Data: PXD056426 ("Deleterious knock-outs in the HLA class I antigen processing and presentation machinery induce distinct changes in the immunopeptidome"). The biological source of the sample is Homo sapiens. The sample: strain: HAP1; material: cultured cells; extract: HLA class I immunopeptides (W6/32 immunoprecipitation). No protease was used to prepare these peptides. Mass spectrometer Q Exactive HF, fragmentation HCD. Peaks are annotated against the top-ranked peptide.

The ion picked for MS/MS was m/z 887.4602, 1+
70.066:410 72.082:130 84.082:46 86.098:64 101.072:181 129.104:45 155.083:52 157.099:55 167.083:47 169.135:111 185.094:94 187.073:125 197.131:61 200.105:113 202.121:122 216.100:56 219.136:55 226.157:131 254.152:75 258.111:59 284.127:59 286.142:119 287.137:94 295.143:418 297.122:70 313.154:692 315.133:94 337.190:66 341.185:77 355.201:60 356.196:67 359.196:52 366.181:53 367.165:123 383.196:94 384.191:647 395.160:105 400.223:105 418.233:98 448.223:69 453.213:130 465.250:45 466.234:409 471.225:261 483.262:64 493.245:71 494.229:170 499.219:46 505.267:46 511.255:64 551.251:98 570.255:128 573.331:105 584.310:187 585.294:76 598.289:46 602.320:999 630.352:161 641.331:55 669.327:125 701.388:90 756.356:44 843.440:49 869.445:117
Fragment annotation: 219.136 -> y2 | 418.233 -> y4 | 505.267 -> y5 | 602.320 -> y6 | 701.388 -> y7 | 187.073 -> b2 | 286.142 -> b3 | 383.196 -> b4 | 598.289 -> b6 | 669.327 -> b7 | 756.356 -> b8 | 400.223 -> y4-H2O | 584.310 -> y6-H2O | 585.294 -> y6-NH3 | 355.201 -> a4 | 641.331 -> a7 | 869.445 -> precursor-H2O | 287.137 -> internal SQA | 295.143 -> internal PSQ-H2O | 313.154 -> internal PSQ | 384.191 -> internal PSQA | 471.225 -> internal PSQAS | 70.066 -> Imm-P | 72.082 -> Imm-V | 86.098 -> Imm-L/I | 101.072 -> Imm-Q
Potential peptides:
1) GEVPSQASL - very high
Modifications: none; Calculated monoisotopic mass: 886.4396 Da; Precursor error: +15.0 ppm; Cleavages seen: 7 of 8; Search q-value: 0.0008; Taxon: Homo sapiens; Observed mass: 886.453 Da